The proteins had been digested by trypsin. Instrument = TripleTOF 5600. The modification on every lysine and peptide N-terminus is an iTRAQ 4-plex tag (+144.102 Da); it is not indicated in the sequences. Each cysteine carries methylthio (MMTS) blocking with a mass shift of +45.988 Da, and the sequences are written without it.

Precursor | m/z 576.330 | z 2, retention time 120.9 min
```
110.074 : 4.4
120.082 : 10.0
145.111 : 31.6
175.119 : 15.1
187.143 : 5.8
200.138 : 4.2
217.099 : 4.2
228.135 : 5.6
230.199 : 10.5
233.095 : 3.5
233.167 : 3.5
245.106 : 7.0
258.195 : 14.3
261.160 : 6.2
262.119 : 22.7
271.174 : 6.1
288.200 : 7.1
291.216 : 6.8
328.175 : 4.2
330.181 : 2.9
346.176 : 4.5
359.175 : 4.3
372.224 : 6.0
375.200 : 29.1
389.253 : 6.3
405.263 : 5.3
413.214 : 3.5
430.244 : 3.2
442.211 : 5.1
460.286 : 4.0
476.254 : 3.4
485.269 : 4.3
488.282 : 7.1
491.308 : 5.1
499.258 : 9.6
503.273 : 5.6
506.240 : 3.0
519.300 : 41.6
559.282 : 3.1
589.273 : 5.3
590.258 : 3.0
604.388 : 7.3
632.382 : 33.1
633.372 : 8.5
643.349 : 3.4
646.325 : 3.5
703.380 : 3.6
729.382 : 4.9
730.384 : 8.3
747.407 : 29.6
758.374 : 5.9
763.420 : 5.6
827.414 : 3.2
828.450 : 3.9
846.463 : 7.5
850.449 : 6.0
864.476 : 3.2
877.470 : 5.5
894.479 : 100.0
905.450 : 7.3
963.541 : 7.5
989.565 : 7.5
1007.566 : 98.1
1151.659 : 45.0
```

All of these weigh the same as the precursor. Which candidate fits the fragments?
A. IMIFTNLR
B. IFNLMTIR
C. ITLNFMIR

Choice B, IFNLMTIR.

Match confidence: very high
Assignments: imm. F = 120.082, y1 = 175.119, int(NL-CO) = 200.138, int(NL) = 228.135, a1 = 230.199, int(MT) = 233.095, b1 = 258.195, int(FN) = 262.119, y2-NH3 = 271.174, y2 = 288.200, int(LMT) = 346.176, int(NLM) = 359.175, y3-NH3 = 372.224, int(FNL) = 375.200, y3 = 389.253, b2 = 405.263, a3 = 491.308, y4-NH3 = 503.273, int(FNLM) = 506.240, b3 = 519.300, a4 = 604.388, b4 = 632.382, y5 = 633.372, y6-NH3 = 730.384, y6 = 747.407, b5 = 763.420, b6-H2O = 846.463, b6 = 864.476, y7-NH3 = 877.470, y7 = 894.479, parent = 1151.659